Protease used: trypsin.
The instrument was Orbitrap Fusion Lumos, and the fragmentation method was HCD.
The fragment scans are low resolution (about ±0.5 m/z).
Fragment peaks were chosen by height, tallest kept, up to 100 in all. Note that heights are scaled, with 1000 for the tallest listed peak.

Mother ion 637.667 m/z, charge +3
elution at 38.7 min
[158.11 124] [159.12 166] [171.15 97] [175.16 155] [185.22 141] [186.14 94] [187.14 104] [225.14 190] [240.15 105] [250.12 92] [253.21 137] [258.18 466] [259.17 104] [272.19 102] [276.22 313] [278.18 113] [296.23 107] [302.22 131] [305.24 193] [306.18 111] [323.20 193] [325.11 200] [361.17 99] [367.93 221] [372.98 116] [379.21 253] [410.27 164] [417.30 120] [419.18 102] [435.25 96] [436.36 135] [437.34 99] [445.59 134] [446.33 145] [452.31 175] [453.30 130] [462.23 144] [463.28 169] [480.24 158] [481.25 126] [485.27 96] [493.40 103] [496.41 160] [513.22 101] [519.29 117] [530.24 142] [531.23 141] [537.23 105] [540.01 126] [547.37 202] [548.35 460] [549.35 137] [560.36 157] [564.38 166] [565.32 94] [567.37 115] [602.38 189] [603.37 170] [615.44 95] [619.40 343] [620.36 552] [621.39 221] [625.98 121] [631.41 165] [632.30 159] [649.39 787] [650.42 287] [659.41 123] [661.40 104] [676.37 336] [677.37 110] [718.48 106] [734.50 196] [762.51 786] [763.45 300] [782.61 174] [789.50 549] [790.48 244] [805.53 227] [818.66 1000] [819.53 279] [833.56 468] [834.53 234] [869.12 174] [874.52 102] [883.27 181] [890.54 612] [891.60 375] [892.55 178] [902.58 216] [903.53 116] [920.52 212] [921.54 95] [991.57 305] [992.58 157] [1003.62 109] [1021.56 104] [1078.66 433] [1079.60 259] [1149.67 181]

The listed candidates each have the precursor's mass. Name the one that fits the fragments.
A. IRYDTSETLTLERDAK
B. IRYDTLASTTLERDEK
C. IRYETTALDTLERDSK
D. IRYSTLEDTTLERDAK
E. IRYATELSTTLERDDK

Best fit: B

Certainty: high
Fragment assignments:
276.22	y2
547.37	y4
676.37	y5
789.50	y6
890.54	y7
991.57	y8
496.41	y8++
1078.66	y9
540.01	y9++
1149.67	y10
548.35	b4
649.39	b5
762.51	b6
833.56	b7
417.30	b7++
920.52	b8
1021.56	b9
818.66	b14++
883.27	b15++
258.18	y2-H2O
659.41	y5-NH3
253.21	b2-NH3
631.41	b5-H2O
902.58	b8-H2O
1003.62	b9-H2O
734.50	a6
805.53	a7
549.35	b4 iso1
650.42	b5 iso1
677.37	y5 iso1
763.45	b6 iso1
790.48	y6 iso1
834.53	b7 iso1
891.60	y7 iso1
903.53	b8-H2O iso1
921.54	b8 iso1
992.58	y8 iso1
1079.60	y9 iso1